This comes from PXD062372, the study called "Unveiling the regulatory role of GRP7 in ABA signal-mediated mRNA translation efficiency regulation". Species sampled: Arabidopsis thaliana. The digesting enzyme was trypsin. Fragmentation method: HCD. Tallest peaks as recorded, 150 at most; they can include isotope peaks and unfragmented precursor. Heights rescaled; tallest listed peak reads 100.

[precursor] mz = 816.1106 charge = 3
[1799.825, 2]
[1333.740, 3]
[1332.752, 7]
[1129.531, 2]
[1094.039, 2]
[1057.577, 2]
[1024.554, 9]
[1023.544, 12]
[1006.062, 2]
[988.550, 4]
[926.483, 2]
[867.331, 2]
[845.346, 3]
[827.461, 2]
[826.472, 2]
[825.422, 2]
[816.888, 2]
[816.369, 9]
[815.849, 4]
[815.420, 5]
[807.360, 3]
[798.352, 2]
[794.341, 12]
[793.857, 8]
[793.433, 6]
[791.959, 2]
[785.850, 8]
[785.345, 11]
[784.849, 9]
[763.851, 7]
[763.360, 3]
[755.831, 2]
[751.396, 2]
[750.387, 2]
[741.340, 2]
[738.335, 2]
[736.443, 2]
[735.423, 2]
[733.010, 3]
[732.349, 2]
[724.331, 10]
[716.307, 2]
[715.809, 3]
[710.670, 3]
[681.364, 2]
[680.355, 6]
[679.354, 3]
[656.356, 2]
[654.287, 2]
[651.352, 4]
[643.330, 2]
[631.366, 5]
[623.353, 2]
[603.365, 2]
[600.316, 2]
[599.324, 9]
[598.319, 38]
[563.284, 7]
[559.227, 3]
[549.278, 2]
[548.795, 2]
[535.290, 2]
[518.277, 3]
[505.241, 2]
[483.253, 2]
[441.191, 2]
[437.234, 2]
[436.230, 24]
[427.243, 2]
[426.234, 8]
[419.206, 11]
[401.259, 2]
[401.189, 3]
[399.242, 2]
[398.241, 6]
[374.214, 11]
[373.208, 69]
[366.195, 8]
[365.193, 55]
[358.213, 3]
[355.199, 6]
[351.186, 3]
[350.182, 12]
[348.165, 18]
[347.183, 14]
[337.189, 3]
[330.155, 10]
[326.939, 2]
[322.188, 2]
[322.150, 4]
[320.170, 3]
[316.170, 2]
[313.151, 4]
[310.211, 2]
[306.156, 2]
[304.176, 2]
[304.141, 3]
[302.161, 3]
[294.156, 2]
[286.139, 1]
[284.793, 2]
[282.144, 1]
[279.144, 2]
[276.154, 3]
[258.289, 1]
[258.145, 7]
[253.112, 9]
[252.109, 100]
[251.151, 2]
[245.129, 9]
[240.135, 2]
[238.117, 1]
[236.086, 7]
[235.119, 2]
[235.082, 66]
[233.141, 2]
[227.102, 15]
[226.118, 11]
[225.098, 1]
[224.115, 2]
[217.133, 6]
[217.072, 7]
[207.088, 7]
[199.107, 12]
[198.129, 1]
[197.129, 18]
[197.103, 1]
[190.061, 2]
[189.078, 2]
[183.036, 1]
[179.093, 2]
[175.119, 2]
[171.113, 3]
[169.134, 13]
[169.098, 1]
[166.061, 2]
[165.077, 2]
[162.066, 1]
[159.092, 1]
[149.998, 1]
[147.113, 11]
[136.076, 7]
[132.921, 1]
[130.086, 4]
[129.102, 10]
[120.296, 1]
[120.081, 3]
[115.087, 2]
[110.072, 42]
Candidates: {"NHLAPFLPSHPVIPTGGIPQPEK": "99%"}
Mods: none; Elemental formula: C114H176N30O30; Precursor error: -2.8 ppm; Intensity explained: 71%; Cleavages seen: 12 of 22; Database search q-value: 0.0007
Assignments: b2 at 252.109, y3 at 373.208, b2-NH3 at 235.082, b3 at 365.193, Imm-H at 110.072, y5 at 598.319, b4 at 436.230, b3-NH3 at 348.165, internal PV at 197.129, internal PE at 227.102, b3-H2O at 347.183, internal PV-CO at 169.134, y10 at 1023.544, internal PT at 199.107, internal PQ at 226.118, y3 iso1 at 374.214, b4-NH3 at 419.206, y1 at 147.113, y1-H2O at 129.102, b2 iso1 at 253.112, internal PF at 245.129, y5 iso1 at 599.324, y10 iso1 at 1024.554, b3 iso1 at 366.195, internal PTGGI at 426.234, b2-NH3 iso1 at 236.086, y2-H2O at 258.145, internal SH-H2O at 207.088, y13 at 1332.752, internal PF-CO at 217.133, b7 at 793.433, b6 at 680.355, y3-H2O at 355.199, internal PTGG at 313.151, internal PSH at 322.150, y1-NH3 at 130.086, internal PFL at 358.213, y2 at 276.154, internal GI at 171.113, internal PSH-H2O at 304.141, internal PFLPSH at 679.354, Imm-F at 120.081, y16++ at 827.461, b4 iso1 at 437.234, internal HP at 235.119, a2 at 224.115, y9 at 926.483, internal HL at 251.151, b6 iso1 at 681.364, y7-NH3 at 751.396, internal PVI at 310.211, y19++ at 1006.062, b10-NH3++ at 549.278, y4-H2O at 483.253, internal HLA at 322.188, b10-H2O++ at 548.795, internal SH-CO at 197.103, internal AP at 169.098, internal SH at 225.098